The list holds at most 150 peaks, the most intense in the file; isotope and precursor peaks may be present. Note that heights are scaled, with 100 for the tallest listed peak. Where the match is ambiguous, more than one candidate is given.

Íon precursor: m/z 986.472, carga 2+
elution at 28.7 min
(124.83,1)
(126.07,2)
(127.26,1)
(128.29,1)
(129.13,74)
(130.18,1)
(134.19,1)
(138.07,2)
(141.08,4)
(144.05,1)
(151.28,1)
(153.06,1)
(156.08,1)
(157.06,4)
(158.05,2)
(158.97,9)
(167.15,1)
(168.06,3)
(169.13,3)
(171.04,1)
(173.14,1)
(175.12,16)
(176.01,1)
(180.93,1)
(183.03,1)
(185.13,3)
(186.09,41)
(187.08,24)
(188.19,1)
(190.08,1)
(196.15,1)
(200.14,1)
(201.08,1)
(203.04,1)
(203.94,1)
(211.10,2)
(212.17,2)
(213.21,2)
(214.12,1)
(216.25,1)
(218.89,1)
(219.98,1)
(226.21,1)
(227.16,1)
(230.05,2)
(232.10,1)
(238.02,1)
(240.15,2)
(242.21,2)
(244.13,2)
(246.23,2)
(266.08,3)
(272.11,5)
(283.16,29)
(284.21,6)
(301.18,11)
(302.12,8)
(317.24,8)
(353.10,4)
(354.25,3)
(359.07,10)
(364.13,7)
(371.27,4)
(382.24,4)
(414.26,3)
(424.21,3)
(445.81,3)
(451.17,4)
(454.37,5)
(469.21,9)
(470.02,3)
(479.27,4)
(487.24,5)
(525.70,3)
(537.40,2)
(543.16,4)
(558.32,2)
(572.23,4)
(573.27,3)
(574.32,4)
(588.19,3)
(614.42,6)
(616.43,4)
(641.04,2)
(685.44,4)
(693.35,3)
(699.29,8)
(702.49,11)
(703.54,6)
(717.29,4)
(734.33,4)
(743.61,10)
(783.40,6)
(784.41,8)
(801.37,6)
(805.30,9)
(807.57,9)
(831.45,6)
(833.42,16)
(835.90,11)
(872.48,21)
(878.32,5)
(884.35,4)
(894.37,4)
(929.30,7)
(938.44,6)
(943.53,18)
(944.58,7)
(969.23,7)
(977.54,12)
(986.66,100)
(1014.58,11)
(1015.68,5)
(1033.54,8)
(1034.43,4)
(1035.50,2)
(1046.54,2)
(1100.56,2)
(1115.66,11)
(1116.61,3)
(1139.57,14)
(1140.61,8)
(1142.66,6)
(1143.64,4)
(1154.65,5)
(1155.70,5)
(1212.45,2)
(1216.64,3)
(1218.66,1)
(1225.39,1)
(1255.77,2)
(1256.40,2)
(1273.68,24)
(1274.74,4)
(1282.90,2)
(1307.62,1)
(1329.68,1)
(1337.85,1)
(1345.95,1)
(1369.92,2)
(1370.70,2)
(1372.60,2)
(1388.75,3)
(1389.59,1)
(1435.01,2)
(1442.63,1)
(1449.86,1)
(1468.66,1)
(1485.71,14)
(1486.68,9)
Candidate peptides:
1. DADGKPDGTTAAAVQQEAAR (prob. 0.99)
Modifications: none; Molecular formula: C79H130N26O33; Calculated monoisotopic mass: 1970.9294 Da; Bonds covered: 17 of 19; From protein: (S)-3-amino-2-methylpropionate transaminase (MSMEI_2427, I7FBL3); Position in protein: 354-373; Neutral mass: 1970.929 Da; Order not fixed by the main ion series: A2-D3, Q16-E17
Fragment matches: 157.06 (y_1-H2O+), 158.97 (a_2+), 175.12 (y_1+), 246.23 (y_2+), 302.12 (b_3+), 317.24 (y_3+), 359.07 (b_4+), 469.21 (b_5-H2O+), 470.02 (b_5-H2O+ 13C), 487.24 (b_5+), 558.32 (y_11++), 574.32 (y_5+), 685.44 (y_6-NH3+), 699.29 (b_7+), 702.49 (y_6+), 703.54 (y_6+ 13C), 743.61 (y_15++), 783.40 (y_7-H2O+), 784.41 (y_7-NH3+), 801.37 (y_7+), 807.57 (y_16++), 835.90 (y_17++), 872.48 (y_8+), 929.30 (y_19++), 943.53 (y_9+), 944.58 (y_9+ 13C), 977.54 (prec-H2O++), 1014.58 (y_10+), 1015.68 (y_10+ 13C), 1100.56 (b_12+), 1115.66 (y_11+), 1116.61 (y_11+ 13C), 1216.64 (y_12+), 1273.68 (y_13+), 1274.74 (y_13+ 13C), 1388.75 (y_14+), 1389.59 (y_14+ 13C), 1485.71 (y_15+), 1486.68 (y_15+ 13C)

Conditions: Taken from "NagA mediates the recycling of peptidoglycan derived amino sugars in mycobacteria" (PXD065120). Species of origin: Mycolicibacterium smegmatis. Sample conditions: material: whole cells; medium: Middlebrook 7H9; time: mid-exponential phase (OD600 0.8); genotype: nagA deletion mutant. Proteins were subjected to digestion with trypsin. What were the spectra measured on? Orbitrap Fusion. Fragments were measured at unit resolution, so match them within 0.5 m/z.